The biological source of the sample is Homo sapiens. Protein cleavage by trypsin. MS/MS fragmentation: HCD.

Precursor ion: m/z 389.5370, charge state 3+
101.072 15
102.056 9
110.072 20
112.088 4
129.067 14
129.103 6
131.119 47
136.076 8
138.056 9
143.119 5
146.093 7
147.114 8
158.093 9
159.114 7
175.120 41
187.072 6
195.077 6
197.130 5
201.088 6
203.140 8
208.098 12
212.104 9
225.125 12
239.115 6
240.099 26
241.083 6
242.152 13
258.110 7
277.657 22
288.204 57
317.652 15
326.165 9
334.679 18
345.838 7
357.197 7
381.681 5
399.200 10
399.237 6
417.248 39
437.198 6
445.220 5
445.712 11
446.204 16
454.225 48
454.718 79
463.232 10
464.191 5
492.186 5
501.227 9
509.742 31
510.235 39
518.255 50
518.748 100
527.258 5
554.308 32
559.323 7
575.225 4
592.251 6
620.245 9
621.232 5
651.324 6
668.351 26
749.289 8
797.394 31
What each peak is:
* 175.12 = y_1 +R
* 288.20 = y_2 +L
* 417.25 = y_3 +E
* 554.31 = y_4 +H
* 277.66 = y_4^2
* 668.35 = y_5 +N
* 334.68 = y_5^2
* 797.39 = y_6 +E
* 399.20 = y_6^2
* 463.23 = y_7^2 +Q
* 527.26 = y_8^2 +Q
* 242.15 = b_2 +LQ
* 158.09 = y_1-NH3
* 399.24 = y_3-H2O
* 651.32 = y_5-NH3
* 326.17 = y_5-NH3^2
* 454.23 = y_7-H2O^2
* 454.72 = y_7-NH3^2
* 518.26 = y_8-H2O^2
* 518.75 = y_8-NH3^2
* 225.13 = b_2-NH3
* 240.10 = internal QE-H2O
* 258.11 = internal QE
* 101.07 = immonium Q
* 102.06 = immonium E
* 110.07 = immonium H
* 112.09 = immonium R-NH3
Best candidate: LQQENHELR
P(correct): 99%
Formula: C48H79N17O17; Precursor error: +4.4 ppm; Bond coverage: 8 of 8; Organism: Homo sapiens